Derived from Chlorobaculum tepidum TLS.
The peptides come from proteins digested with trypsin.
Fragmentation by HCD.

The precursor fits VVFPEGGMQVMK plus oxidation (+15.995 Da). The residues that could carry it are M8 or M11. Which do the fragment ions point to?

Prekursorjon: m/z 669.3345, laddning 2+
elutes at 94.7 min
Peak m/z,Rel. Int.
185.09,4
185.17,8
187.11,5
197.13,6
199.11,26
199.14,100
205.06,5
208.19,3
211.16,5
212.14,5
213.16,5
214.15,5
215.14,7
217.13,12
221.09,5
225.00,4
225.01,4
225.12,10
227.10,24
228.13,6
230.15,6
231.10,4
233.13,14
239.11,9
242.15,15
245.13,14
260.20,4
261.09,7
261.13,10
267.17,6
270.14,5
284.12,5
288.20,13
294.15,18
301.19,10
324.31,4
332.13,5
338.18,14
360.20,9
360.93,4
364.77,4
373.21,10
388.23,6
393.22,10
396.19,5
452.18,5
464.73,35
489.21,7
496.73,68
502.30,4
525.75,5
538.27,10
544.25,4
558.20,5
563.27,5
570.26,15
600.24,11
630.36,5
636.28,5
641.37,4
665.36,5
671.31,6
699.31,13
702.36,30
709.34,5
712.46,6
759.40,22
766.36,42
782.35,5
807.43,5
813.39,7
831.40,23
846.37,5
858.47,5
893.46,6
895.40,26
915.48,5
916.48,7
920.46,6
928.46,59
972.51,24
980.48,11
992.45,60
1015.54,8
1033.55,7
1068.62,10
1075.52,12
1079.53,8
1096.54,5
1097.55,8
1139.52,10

Site: M11. Peptide: VVFPEGGMQVM[Oxidation]K. The assignment to M11 agrees with y2 at 294.15 and y3 at 393.22, while the assignment to M8 does not.

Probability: 0.95
Ions assigned: 199.14 [b2], 230.15 [y2-CH4SO], 284.12 [int. PEG], 294.15 [y2], 393.22 [y3], 464.73 [y9-CH4SO^2], 496.73 [y9^2], 538.27 [y10-CH4SO^2], 570.26 [y10^2], 600.24 [int. PEGGMQ], 702.36 [y7-CH4SO], 709.34 [y6], 766.36 [y7], 831.40 [y8-CH4SO], 895.40 [y8], 928.46 [y9-CH4SO], 992.45 [y9], 1075.52 [y10-CH4SO], 1139.52 [y10]